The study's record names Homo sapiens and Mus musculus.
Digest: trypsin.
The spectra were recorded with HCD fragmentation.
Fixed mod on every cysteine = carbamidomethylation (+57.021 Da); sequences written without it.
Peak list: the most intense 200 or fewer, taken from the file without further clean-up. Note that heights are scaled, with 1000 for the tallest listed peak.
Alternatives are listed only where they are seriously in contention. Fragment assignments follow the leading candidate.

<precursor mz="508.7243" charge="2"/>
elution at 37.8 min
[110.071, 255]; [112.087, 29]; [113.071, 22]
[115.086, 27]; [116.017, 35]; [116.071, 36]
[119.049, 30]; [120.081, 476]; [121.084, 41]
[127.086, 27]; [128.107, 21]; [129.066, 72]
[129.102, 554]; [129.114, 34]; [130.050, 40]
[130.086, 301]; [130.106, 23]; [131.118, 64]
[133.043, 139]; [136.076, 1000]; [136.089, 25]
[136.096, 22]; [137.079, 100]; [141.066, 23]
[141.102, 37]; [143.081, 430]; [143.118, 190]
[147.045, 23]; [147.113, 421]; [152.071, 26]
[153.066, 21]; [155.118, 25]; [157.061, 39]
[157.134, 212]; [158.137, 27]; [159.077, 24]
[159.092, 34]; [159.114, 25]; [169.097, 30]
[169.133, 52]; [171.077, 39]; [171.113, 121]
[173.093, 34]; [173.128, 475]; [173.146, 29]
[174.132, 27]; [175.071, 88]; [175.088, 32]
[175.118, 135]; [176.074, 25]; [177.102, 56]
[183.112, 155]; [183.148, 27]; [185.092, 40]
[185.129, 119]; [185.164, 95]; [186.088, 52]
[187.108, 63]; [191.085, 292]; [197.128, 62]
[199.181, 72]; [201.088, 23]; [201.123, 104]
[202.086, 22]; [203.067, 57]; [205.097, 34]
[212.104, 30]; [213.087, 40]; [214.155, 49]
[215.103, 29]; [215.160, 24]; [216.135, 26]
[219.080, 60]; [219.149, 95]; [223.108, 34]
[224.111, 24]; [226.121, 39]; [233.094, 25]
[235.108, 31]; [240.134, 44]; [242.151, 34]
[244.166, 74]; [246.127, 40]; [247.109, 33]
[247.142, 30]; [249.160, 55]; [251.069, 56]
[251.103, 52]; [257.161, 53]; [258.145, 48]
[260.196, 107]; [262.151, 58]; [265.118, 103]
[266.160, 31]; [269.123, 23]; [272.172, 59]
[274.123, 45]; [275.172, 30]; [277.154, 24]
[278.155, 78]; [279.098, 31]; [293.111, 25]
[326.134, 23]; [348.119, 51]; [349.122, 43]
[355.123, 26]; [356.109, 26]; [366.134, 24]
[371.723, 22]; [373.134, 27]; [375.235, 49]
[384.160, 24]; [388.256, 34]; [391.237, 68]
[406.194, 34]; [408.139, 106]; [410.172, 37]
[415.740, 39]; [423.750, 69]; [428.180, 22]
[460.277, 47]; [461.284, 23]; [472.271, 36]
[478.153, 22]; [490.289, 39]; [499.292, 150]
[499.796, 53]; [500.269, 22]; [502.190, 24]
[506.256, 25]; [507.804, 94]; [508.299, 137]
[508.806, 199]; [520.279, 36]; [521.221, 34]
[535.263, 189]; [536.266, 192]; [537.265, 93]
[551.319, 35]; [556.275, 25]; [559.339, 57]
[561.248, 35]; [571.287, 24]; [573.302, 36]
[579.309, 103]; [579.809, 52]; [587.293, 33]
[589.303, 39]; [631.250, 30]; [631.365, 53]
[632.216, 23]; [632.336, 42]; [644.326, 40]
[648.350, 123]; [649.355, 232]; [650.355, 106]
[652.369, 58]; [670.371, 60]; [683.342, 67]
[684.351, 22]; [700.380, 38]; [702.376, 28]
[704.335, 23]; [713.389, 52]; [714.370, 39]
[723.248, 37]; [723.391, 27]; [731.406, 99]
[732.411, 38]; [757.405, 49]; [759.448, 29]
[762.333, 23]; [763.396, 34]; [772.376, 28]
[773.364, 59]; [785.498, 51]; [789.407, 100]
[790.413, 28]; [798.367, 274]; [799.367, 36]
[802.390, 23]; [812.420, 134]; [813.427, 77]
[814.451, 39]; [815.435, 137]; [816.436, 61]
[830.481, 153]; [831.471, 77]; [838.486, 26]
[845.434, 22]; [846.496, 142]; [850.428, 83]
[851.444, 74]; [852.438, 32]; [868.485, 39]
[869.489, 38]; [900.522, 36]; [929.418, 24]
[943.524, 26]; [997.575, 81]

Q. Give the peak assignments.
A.
ion	m/z
y1 +K	147.113
y2 +M	278.155
y3 +L	391.237
y4 +E	520.279
y5 +Y	683.342
y6 +D	798.367
y7 +M	929.418
b2 +SM	219.080
y1-H2O	129.102
y1-NH3	130.086
a2	191.085
int. YEL	406.194
int. DYE	408.139
int. DYEL	521.221
imm(Y)	136.076
imm(Y) M+1	137.079
y5 M+1	684.351
y6 M+1	799.367

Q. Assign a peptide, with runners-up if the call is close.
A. SMDYELMK, 99%
Another precursor seems to contribute: QEDFELLCPDGTRKPVK (4+, m/z 508.76): b3 373.134, b6 762.333, y7 785.498, y8 900.522, y9 997.575